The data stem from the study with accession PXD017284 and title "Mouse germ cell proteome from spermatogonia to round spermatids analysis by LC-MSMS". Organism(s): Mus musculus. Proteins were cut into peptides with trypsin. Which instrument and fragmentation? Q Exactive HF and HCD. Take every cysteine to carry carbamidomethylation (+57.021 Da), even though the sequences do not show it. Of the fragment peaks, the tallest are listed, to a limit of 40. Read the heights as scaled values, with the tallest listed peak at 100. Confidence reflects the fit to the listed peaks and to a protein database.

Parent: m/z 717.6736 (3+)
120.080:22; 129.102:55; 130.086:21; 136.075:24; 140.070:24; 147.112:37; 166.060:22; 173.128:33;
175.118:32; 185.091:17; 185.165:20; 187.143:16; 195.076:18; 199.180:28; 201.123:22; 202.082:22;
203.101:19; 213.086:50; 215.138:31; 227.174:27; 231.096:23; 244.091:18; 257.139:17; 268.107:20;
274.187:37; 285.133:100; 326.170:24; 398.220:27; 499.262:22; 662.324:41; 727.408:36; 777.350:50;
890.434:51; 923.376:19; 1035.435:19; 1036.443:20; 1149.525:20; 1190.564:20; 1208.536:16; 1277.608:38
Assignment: ETLSNETVSSNVIDYGHASK (0.90)
Modified residues: none | Chemical formula: C90H143N25O36 | Calculated monoisotopic mass: 2150.0128 Da | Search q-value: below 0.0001 | Neutral mass: 2149.999 Da | Residues the ladder does not order: E1-T2, L3-V8, S9-V12, G16-S19
Annotation:
120.080:22 n/a; 129.102:55 y1-H2O; 130.086:21 y1-NH3; 136.075:24 imm. Y; 140.070:24 n/a; 147.112:37 y1; 166.060:22 n/a; 173.128:33 n/a;
175.118:32 n/a; 185.091:17 n/a; 185.165:20 n/a; 187.143:16 n/a; 195.076:18 n/a; 199.180:28 n/a; 201.123:22 n/a; 202.082:22 n/a;
203.101:19 a2; 213.086:50 b2-H2O; 215.138:31 n/a; 227.174:27 n/a; 231.096:23 b2; 244.091:18 n/a; 257.139:17 n/a; 268.107:20 n/a;
274.187:37 n/a; 285.133:100 n/a; 326.170:24 b3-H2O; 398.220:27 n/a; 499.262:22 y5; 662.324:41 y6; 727.408:36 n/a; 777.350:50 y7;
890.434:51 y8; 923.376:19 n/a; 1035.435:19 n/a; 1036.443:20 n/a; 1149.525:20 n/a; 1190.564:20 n/a; 1208.536:16 n/a; 1277.608:38 y12